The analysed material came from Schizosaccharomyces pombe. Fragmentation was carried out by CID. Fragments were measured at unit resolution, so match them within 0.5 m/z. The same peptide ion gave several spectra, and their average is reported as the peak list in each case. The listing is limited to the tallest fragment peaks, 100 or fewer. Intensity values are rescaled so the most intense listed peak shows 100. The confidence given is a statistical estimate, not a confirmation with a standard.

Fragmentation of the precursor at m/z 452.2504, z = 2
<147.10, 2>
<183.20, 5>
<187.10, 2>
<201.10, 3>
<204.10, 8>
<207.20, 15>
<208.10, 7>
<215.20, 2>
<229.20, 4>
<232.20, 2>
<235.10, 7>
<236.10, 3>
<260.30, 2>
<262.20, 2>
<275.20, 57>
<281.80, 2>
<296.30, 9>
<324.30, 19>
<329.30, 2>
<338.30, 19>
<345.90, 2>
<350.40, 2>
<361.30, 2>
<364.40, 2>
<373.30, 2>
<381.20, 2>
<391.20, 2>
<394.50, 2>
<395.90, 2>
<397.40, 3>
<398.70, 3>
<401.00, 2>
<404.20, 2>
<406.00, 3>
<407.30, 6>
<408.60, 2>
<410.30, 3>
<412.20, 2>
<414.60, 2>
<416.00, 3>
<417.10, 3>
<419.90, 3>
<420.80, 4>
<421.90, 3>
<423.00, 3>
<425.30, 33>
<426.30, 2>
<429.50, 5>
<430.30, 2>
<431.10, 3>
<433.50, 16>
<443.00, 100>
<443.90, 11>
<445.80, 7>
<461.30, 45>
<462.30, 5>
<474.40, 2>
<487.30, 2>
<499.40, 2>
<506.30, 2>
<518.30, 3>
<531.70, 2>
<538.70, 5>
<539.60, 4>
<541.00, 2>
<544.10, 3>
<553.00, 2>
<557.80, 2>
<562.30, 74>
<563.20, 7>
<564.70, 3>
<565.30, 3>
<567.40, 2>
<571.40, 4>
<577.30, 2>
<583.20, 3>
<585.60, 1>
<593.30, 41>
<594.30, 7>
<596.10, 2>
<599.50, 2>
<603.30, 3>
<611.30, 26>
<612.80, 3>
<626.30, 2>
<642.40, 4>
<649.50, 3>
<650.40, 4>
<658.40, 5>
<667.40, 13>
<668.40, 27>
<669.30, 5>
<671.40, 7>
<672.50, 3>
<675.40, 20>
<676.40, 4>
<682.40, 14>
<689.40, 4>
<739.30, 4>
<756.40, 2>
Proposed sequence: EVITWAGK, probability 99%
Calculated monoisotopic mass: 902.4862 Da
Matched peaks: 147.10 = y1 | 187.10 = y2-NH3 | 201.10 = a2 | 204.10 = y2 | 229.20 = b2 | 275.20 = y3 | 324.30 = b3-H2O | 338.30 = y6²⁺ | 425.30 = b4-H2O | 426.30 = b4-H2O iso1 | 443.00 = precursor-H2O²⁺ | 461.30 = y4 | 462.30 = y4 iso1 | 562.30 = y5 | 563.20 = y5 iso1 | 611.30 = b5-H2O | 658.40 = y6-NH3 | 675.40 = y6 | 676.40 = y6 iso1 | 682.40 = b6-H2O | 756.40 = y7-H2O